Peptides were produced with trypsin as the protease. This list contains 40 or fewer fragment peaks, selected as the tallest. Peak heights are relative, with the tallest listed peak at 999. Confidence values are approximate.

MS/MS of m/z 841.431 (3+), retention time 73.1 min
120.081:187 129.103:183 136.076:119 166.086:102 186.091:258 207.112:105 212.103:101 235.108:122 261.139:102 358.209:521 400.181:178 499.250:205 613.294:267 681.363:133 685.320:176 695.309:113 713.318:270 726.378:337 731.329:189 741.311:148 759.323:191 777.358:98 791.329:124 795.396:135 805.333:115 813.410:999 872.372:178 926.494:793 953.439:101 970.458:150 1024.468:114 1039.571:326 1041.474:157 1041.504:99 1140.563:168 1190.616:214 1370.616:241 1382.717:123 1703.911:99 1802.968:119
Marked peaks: 129.103 (y1-H2O+) | 212.103 (PN internal) | 358.209 (y3+) | 400.181 (b4+) | 499.250 (b5+) | 613.294 (y6+) | 726.378 (y7+) | 795.396 (y8-H2O+) | 813.410 (y8+) | 926.494 (y9+) | 953.439 (b9-NH3+) | 970.458 (b9+) | 1024.468 (b10-NH3+) | 1039.571 (y10+) | 1041.504 (b10+) | 1140.563 (b11+) | 1370.616 (b13+) | 1382.717 (y13+)
Call: ANVDVTNQQAVDDLLLSLDGT[-18.0106]PNK [possible, 50%] / ANVDVTNQQAVDDLLLSLD[-18.0106]GTPNK [possible, 40%]
Measured neutral mass: 2521.271 Da